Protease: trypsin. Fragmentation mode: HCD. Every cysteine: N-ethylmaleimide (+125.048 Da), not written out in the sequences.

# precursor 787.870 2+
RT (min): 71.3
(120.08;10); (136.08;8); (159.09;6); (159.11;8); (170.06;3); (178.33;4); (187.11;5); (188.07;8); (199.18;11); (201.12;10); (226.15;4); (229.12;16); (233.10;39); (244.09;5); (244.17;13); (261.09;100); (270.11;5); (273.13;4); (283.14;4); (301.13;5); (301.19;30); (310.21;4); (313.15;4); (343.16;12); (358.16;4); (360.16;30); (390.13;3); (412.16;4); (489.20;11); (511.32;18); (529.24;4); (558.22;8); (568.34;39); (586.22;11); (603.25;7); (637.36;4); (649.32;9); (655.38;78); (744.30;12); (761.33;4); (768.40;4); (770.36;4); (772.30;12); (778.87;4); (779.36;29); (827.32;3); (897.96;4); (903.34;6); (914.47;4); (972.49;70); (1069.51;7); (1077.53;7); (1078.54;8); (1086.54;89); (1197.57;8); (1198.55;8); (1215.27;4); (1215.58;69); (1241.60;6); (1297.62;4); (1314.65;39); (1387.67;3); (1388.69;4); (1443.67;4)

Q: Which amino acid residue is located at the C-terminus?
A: Lysine (K)

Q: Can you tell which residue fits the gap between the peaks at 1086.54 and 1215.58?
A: Gap: 129.04 | Match: glutamate (E) | Residue mass: 129.04

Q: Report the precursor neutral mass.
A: 1573.725 Da, calculated as (m/z − 1.00728) × 2.

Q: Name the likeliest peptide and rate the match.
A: MEVENWMSGPLGPK - 99%

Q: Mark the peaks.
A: 261.09 (b2) | 1086.54 (y10) | 655.38 (y7) | 972.49 (y9) | 1215.58 (y11) | 1314.65 (y12) | 568.34 (y6) | 233.10 (a2) | 301.19 (y3) | 360.16 (b3) | 779.36 (precursor-NH3 2+) | 511.32 (y5) | 229.12 (internal EV) | 244.17 (y2) | 343.16 (internal VEN) | 772.30 (b6-NH3) | 586.22 (b5-NH3) | 489.20 (b4) | 201.12 (internal EV-CO) | 649.32 (y12-NH3 2+) | 1198.55 (y11-NH3) | 1197.57 (y11-H2O) | 1069.51 (y10-NH3) | 603.25 (b5) | 903.34 (b7-NH3) | 159.09 (imm(W)) | 301.13 (internal NW) | 244.09 (internal EN) | 226.15 (y2-H2O) | 358.16 (internal EVE) | 273.13 (internal NW-CO) | 768.40 (y8-H2O) | 529.24 (internal VENW) | 778.87 (precursor-H2O 2+) | 637.36 (y7-H2O) | 1297.62 (y12-NH3)

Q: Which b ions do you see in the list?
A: b2, b3, b4 and b5.